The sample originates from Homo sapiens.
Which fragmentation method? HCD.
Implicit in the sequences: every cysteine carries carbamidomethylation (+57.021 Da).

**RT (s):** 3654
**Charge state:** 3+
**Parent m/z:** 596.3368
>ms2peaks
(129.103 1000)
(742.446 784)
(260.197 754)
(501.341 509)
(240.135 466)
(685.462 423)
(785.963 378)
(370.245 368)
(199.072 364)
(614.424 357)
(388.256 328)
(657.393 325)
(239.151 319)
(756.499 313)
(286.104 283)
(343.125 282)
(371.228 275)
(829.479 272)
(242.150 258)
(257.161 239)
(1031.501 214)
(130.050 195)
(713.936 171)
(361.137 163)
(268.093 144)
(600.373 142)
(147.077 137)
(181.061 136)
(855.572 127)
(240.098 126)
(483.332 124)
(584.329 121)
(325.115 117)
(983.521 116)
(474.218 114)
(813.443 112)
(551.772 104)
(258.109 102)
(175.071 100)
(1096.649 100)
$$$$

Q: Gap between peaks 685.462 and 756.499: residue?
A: Delta = 71.037; match: alanine (A) (residue mass 71.037).

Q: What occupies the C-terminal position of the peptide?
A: L/I = leucine or isoleucine.

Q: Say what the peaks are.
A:
mz,ion
260.197,y2+
388.256,y3+
501.341,y4+
614.424,y5+
685.462,y6+
756.499,y7+
855.572,y8+
600.373,y11++
657.393,y12++
713.936,y13++
742.446,y14++
785.963,y15++
829.479,y16++
130.050,b1+
361.137,b4+
474.218,b5+
1031.501,b10+
551.772,b11++
370.245,y3-H2O+
371.228,y3-NH3+
483.332,y4-H2O+
199.072,b2-H2O+
286.104,b3-H2O+
343.125,b4-H2O+
147.077,int. SS-CO
175.071,int. SS
242.150,int. IQ
257.161,int. QK

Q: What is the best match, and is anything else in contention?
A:
1. (ac)-SSSGLNSEKVAALIQKL 0.99

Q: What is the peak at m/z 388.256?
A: The ion observed at m/z 388.256 is y3+. It represents the last 3 residues (QKL), charge 1+.

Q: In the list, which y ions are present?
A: y2, y3, y4, y5, y6, y7, y8, y11, y12, y13, y14, y15 and y16.

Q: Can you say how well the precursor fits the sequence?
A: The calculated m/z is 596.3352, so the error is +2.8 ppm.

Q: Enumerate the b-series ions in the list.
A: b1, b4, b5, b10 and b11.